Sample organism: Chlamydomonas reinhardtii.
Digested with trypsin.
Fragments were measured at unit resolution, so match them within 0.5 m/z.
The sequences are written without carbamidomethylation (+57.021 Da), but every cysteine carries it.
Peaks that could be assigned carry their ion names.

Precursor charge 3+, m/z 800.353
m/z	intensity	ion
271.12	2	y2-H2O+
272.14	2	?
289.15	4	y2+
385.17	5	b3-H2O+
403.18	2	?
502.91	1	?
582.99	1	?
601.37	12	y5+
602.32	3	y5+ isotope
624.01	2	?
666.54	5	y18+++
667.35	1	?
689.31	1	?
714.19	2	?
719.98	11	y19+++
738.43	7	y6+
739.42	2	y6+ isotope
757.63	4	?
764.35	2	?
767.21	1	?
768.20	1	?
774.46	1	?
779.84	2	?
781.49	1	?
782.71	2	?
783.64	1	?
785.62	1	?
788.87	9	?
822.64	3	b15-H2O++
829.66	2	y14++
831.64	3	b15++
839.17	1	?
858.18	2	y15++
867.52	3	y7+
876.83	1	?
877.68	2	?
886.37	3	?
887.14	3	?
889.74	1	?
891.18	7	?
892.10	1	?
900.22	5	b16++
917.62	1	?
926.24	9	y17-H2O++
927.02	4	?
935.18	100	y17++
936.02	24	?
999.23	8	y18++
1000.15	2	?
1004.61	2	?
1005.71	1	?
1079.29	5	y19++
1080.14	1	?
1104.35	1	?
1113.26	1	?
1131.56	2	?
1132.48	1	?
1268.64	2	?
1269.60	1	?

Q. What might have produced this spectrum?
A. EICKPGGGSTFTCHEHPNTNR
Confidence in the match: firm

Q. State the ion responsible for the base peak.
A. m/z 935.18 is assigned as y17++, that is, the last 17 residues (PGGGSTFTCHEHPNTNR), charge 2+.

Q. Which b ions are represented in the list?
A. b15 and b16.